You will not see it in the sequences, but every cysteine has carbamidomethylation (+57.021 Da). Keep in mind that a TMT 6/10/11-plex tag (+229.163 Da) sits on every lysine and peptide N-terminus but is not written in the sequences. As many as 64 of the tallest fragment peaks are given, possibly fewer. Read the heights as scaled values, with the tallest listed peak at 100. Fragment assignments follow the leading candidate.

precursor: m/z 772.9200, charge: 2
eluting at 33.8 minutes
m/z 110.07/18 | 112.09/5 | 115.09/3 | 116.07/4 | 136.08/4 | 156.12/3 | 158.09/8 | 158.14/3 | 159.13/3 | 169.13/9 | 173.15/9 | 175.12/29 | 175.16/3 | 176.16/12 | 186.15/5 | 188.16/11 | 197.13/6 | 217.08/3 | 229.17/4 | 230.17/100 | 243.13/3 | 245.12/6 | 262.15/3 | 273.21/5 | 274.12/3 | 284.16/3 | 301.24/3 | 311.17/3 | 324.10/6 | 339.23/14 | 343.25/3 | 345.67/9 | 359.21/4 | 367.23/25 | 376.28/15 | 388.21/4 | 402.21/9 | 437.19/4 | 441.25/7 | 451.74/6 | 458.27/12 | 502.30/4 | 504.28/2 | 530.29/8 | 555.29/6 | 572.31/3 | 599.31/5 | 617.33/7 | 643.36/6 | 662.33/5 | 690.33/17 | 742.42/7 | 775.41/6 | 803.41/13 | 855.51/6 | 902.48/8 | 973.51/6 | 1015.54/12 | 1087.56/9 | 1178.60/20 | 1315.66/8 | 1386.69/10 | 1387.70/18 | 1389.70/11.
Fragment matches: 110.07 imm(H), 112.09 imm(R-NH3), 136.08 imm(Y), 158.09 y(1)-NH3, 169.13 internal PV-CO, 175.12 y(1), 197.13 internal PV, 230.17 cleaved tag, 245.12 y(2)-NH3, 262.15 y(2), 274.12 internal CI, 284.16 internal PVS, 311.17 internal NPV, 324.10 internal YC, 339.23 a(1), 367.23 b(1), 437.19 internal YCI, 441.25 y(4)-NH3, 451.74 b(5) 2+, 458.27 y(4), 502.30 a(2), 530.29 b(2), 555.29 y(5)-NH3, 572.31 y(5), 643.36 y(6), 662.33 a(3), 690.33 b(3), 742.42 y(7), 775.41 a(4), 803.41 b(4), 855.51 y(8), 902.48 b(5), 973.51 b(6), 1015.54 y(9), 1087.56 b(7), 1178.60 y(10)
Proposed sequence: HYCIVANPVSR, 99%
PTMs: only the fixed ones
Precursor error: +7.9 ppm
Share of listed intensity explained: 70%
Bond coverage: 9 of 10
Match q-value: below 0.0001
Protein: Major vault protein (Mvp, Q9EQK5)
Location: 57-67
Measured neutral mass: 1543.825 Da
Residues the ladder does not order: P8-V9

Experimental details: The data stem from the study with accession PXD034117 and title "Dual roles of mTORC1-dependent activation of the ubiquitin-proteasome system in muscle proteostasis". The sample originates from Mus musculus. Sample details: material: skeletal muscle. Protease for the digest: trypsin. Instrument used: Q Exactive HF.